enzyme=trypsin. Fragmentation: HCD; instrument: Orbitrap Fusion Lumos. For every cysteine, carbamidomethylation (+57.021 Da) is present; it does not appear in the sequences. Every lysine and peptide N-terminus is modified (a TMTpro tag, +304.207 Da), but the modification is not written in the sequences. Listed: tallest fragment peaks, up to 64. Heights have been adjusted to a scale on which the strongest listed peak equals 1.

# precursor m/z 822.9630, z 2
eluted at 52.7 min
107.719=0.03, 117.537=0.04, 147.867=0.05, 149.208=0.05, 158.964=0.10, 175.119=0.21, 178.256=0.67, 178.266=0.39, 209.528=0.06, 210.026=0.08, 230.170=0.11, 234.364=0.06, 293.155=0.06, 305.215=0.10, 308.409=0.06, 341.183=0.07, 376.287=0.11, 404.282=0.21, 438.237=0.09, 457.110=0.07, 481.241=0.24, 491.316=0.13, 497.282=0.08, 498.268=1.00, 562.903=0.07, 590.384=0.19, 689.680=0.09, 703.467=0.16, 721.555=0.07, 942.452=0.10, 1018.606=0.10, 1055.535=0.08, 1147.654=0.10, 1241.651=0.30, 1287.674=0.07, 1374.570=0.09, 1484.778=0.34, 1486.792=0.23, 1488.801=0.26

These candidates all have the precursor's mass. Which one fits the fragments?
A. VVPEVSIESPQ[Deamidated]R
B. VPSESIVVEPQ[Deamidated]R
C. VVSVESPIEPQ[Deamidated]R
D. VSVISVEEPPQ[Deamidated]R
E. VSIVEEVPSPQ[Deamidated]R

VSVISVEEPPQ[Deamidated]R, candidate D.

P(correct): 0.95
Identified fragments:
175.119 → y1
498.268 → y4
942.452 → y8
1055.535 → y9
404.282 → b1
491.316 → b2
590.384 → b3
703.467 → b4
1018.606 → b7
1147.654 → b8
481.241 → y4-17
376.287 → a1
305.215 → tag ion